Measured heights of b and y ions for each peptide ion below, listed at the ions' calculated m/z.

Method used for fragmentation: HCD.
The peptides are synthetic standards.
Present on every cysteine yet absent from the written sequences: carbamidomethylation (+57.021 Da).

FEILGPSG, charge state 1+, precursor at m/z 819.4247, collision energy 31
> 163.071=4 (y2)
> 260.124=73 (y3)
> 277.118=100 (b2)
> 317.146=48 (y4)
> 390.202=53 (b3)
> 430.230=18 (y5)
> 503.286=3 (b4)
> 543.314=6 (y6)
> 560.308=4 (b5)

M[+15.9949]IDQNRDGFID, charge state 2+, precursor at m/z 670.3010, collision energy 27
> 134.045=6 (y1)
> 247.129=41 (y2)
> 261.127=25 (b2)
> 376.154=14 (b3)
> 445.195=2 (b7 2+)
> 473.706=19 (b8 2+)
> 504.212=4 (b4)
> 547.240=39 (b9 2+)
> 603.782=10 (b10 2+)
> 722.347=7 (y6)
> 774.356=6 (b6)
> 836.390=16 (y7)
> 889.383=5 (b7)
> 946.405=28 (b8)
> 964.448=17 (y8)
> 1079.475=63 (y9)
> 1093.473=100 (b9)
> 1192.559=6 (y10)

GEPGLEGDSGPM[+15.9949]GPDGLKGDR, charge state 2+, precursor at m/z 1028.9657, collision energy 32
> 175.119=13 (y1)
> 187.071=3 (b2)
> 284.124=2 (b3)
> 290.146=2 (y2)
> 341.146=4 (b4)
> 347.167=17 (y3)
> 454.230=9 (b5)
> 475.262=9 (y4)
> 579.782=2 (y11 2+)
> 583.272=5 (b6)
> 588.346=1 (y5)
> 608.293=2 (y12 2+)
> 645.368=42 (y6)
> 651.809=6 (y13 2+)
> 709.322=1 (y14 2+)
> 737.833=6 (y15 2+)
> 755.321=2 (b8)
> 760.395=2 (y7)
> 802.354=6 (y16 2+)
> 842.353=2 (b9)
> 857.448=10 (y8)
> 858.896=6 (y17 2+)
> 887.407=2 (y18 2+)
> 899.374=3 (b10)
> 914.469=18 (y9)
> 935.934=100 (y19 2+)
> 1158.557=8 (y11)
> 1215.579=8 (y12)
> 1302.611=17 (y13)
> 1417.638=3 (y14)
> 1474.659=14 (y15)
> 1603.702=8 (y16)
> 1773.807=2 (y18)

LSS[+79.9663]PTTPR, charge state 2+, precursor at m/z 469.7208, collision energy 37
> 175.119=18 (y1)
> 201.123=12 (b2)
> 272.172=58 (y2)
> 286.164=21 (y5 2+)
> 368.122=3 (b3)
> 373.219=31 (y3)
> 474.267=39 (y4)
> 571.320=100 (y5)
> 825.350=4 (y7)

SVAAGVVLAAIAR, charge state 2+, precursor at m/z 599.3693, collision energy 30
> 175.119=6 (y1)
> 187.108=59 (b2)
> 246.156=4 (y2)
> 258.145=59 (b3)
> 329.182=9 (b4)
> 359.240=7 (y3)
> 386.203=10 (b5)
> 430.277=18 (y4)
> 485.272=12 (b6)
> 501.314=38 (y5)
> 584.340=3 (b7)
> 614.398=56 (y6)
> 713.467=100 (y7)
> 812.535=19 (y8)
> 869.557=75 (y9)
> 940.594=41 (y10)
> 1011.631=52 (y11)